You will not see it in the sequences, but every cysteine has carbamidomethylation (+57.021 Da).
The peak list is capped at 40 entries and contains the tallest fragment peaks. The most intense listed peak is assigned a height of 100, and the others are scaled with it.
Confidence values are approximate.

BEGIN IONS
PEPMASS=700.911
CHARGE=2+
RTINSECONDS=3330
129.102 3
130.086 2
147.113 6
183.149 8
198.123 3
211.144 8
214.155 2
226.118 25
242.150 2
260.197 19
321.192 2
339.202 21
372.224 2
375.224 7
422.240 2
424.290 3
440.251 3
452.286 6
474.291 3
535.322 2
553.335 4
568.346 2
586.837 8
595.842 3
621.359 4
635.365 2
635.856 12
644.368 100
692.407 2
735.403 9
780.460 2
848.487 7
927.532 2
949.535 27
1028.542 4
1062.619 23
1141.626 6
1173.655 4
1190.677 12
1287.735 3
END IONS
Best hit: IPQITLNFVDLK (very high, 99%)
Formula: C66H109N15O18
Matched intensity: 97%
Neutral mass: 1399.807 Da
Interpreted peaks:
m/z 129.102: y1-H2O
m/z 130.086: y1-NH3
m/z 147.113: y1
m/z 183.149: a2
m/z 198.123: int. PQ-CO
m/z 211.144: b2
m/z 214.155: int. QI-CO
m/z 226.118: int. PQ
m/z 242.150: int. QI
m/z 260.197: y2
m/z 321.192: b3-H2O
m/z 339.202: b3
m/z 375.224: y3
m/z 424.290: a4
m/z 440.251: int. PQIT
m/z 452.286: b4
m/z 474.291: y4
m/z 535.322: b5-H2O
m/z 553.335: b5
m/z 586.837: y10-H2O(2+)
m/z 595.842: y10(2+)
m/z 621.359: y5
m/z 635.365: y11-H2O(2+)
m/z 635.856: y11-NH3(2+)
m/z 644.368: y11(2+)
m/z 735.403: y6
m/z 780.460: b7
m/z 848.487: y7
m/z 927.532: b8
m/z 949.535: y8
m/z 1062.619: y9
m/z 1141.626: b10
m/z 1173.655: y10-NH3
m/z 1190.677: y10
m/z 1287.735: y11

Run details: The sample: run type: standard. Tandem mass spectra were obtained by HCD. The sample consists of synthetic peptides.